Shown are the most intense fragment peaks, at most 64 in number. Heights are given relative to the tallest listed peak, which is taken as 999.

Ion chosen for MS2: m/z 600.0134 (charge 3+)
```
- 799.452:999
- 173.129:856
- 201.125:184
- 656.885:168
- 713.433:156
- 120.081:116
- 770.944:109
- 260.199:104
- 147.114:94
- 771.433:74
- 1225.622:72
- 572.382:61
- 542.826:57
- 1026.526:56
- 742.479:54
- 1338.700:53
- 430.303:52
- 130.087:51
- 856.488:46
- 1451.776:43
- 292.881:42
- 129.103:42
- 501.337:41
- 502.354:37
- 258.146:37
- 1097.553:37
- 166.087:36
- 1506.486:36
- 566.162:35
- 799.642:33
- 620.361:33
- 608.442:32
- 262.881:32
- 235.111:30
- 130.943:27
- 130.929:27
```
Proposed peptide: SLGDILDRDAGLAAGLLK 99%
PTMs: none
Molecular formula: C78H136N22O26
Precursor error: +10.4 ppm
Share of listed intensity explained: 77%
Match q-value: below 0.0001
Protein match: Two-component system response regulator (C3Y92_03780, A0A4P6HKK2)
Residues: 164-181
Identified fragments:
```
- 799.452:999 (y16++)
- 173.129:856 (a2+)
- 201.125:184 (b2+)
- 656.885:168 (y13++)
- 713.433:156 (y14++)
- 120.081:116 (unassigned)
- 770.944:109 (y15++)
- 260.199:104 (y2+)
- 147.114:94 (y1+)
- 771.433:74 (unassigned)
- 1225.622:72 (unassigned)
- 572.382:61 (y6+)
- 542.826:57 (y11++)
- 1026.526:56 (unassigned)
- 742.479:54 (y8+)
- 1338.700:53 (unassigned)
- 430.303:52 (y4+)
- 130.087:51 (y1-NH3+)
- 856.488:46 (unassigned)
- 1451.776:43 (unassigned)
- 292.881:42 (unassigned)
- 129.103:42 (y1-H2O+)
- 501.337:41 (y5+)
- 502.354:37 (unassigned)
- 258.146:37 (b3+)
- 1097.553:37 (unassigned)
- 166.087:36 (unassigned)
- 1506.486:36 (unassigned)
- 566.162:35 (unassigned)
- 799.642:33 (unassigned)
- 620.361:33 (unassigned)
- 608.442:32 (unassigned)
- 262.881:32 (unassigned)
- 235.111:30 (unassigned)
- 130.943:27 (unassigned)
- 130.929:27 (unassigned)
```

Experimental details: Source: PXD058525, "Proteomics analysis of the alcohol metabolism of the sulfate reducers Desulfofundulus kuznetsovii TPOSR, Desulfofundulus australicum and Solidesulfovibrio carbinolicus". Sample conditions: material: cells; genotype: wild type; treatment: electron donor: methanol; dose: 20 mM; medium: sulfate basal medium with cobalt and vitamin B12; time: mid-exponential phase. The digestion used trypsin. Data were collected with HCD fragmentation on Orbitrap Exploris 480.